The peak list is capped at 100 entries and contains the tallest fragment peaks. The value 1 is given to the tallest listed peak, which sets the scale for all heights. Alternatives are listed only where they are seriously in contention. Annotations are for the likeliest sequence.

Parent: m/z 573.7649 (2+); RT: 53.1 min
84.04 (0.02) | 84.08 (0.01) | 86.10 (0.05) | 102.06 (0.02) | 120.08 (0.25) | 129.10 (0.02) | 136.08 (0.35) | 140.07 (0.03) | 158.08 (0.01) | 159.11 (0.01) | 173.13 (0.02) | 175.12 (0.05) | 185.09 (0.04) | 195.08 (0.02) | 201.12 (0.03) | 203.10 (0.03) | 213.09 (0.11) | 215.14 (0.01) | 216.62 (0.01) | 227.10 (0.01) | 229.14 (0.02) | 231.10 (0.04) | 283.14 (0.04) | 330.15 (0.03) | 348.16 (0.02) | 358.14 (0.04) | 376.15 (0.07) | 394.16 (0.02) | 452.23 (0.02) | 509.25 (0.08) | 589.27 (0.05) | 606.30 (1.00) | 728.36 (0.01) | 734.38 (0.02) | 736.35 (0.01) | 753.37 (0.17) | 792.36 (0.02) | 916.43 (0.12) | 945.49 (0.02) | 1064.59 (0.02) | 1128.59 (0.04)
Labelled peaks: 175.12 (y1 +R), 452.23 (y3 +YN), 509.25 (y4 +G), 606.30 (y5 +P), 753.37 (y6 +F), 916.43 (y7 +Y), 231.10 (b2 +ET), 394.16 (b3 +Y), 589.27 (y5-17), 213.09 (b2-18), 376.15 (b3-18), 102.06 (a1), 203.10 (a2), 84.04 (immonium E-18), 120.08 (immonium F), 136.08 (immonium Y)
First choice: ETYFPGYNR - 99%
Modifications: none
Molecular formula: C53H71N13O16
Precursor mass error: +0.9 ppm
Backbone bonds with an ion: 6 of 8
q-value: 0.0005
Protein's organism: Homo sapiens
Observed mass: 1145.515 Da

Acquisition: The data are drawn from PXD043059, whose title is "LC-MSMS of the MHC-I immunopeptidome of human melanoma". The sample was obtained from Homo sapiens. Conditions of this sample: extract: MHC class I immunoprecipitated peptides. Keep in mind that nobody digested this sample with a protease before measuring it. The mass spectrometer was orbitrap.